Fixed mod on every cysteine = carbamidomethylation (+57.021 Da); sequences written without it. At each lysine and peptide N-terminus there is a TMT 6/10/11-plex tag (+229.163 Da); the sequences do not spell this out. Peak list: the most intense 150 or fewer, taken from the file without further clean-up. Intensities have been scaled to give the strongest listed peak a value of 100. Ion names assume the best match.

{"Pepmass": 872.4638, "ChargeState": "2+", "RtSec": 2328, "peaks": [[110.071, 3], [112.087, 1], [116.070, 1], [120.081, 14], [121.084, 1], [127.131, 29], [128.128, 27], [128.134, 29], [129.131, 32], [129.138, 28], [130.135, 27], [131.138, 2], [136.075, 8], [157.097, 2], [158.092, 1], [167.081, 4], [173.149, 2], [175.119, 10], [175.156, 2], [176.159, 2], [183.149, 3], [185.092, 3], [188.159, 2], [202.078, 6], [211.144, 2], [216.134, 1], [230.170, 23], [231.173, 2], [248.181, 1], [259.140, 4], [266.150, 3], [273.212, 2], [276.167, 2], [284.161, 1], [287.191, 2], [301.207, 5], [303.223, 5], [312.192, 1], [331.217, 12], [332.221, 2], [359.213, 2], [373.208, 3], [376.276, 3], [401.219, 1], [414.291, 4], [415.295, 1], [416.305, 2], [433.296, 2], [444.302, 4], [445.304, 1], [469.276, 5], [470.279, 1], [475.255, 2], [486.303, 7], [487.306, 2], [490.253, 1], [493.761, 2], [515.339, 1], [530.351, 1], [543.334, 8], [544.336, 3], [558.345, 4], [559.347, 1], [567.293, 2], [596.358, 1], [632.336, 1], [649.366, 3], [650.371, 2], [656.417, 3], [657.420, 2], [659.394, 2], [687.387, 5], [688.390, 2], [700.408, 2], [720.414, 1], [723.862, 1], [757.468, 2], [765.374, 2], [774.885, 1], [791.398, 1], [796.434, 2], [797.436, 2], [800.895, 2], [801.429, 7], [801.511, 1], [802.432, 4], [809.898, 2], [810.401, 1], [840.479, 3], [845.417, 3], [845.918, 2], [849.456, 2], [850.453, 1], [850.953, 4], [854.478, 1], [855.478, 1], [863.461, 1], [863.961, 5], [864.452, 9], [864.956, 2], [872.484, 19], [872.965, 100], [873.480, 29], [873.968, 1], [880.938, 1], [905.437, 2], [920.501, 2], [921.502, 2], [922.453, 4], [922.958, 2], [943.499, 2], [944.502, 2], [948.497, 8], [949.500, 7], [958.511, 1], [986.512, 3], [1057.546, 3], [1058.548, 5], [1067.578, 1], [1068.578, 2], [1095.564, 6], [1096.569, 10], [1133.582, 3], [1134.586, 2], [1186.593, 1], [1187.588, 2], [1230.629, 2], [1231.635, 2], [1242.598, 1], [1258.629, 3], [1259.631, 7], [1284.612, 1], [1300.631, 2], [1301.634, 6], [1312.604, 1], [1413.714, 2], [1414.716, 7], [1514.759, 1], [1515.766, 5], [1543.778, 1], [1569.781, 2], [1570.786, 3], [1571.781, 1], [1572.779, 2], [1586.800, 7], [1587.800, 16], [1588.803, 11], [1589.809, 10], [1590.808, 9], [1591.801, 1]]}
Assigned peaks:
175.119  y1 +R
276.167  y2 +T
486.303  y4 +PI
649.366  y5 +Y
796.434  y6 +F
943.499  y7 +F
1057.546  y8 +N
1186.593  y9 +E
1300.631  y10 +N
1413.714  y11 +L
331.217  b1 +T
444.302  b2 +L
558.345  b3 +N
687.387  b4 +E
801.429  b5 +N
948.497  b6 +F
1095.564  b7 +F
1258.629  b8 +Y
158.092  y1-NH3
259.140  y2-NH3
469.276  y4-NH3
632.336  y5-NH3
303.223  a1
416.305  a2
530.351  a3
659.394  a4
920.501  a6
1067.578  a7
1230.629  a8
863.461  p-H2O(2+)
863.961  p-NH3(2+)
312.192  PIT internal
475.255  YPIT internal
112.087  Imm-R-NH3
120.081  Imm-F
136.075  Imm-Y
230.170  intact tag
127.131  tag reporter
128.128  tag reporter
128.134  tag reporter
129.131  tag reporter
129.138  tag reporter
130.135  tag reporter
131.138  tag reporter
121.084  Imm-F 13C
231.173  intact tag 13C
332.221  b1 13C
445.304  b2 13C
470.279  y4-NH3 13C
487.306  y4 13C
559.347  b3 13C
650.371  y5 13C
688.390  b4 13C
797.436  y6 13C
802.432  b5 13C
921.502  a6 13C
949.500  b6 13C
1231.635  a8 13C
Best candidate: TLNENFFYPITR (prob. 0.99)
Calculated monoisotopic mass: 1742.9195 Da | Share of listed intensity explained: 47% | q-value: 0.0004 | Measured neutral mass: 1742.913 Da | Peptide ends: one end was not made by the enzyme

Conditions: The biological material was derived from Chryseobacterium sp. P567. Sample conditions: strain: WX1; material: cells; time: 24 h; medium: doxycycline degradation medium. The peptides come from proteins digested with trypsin. Run on Orbitrap Exploris 480, fragmented with HCD.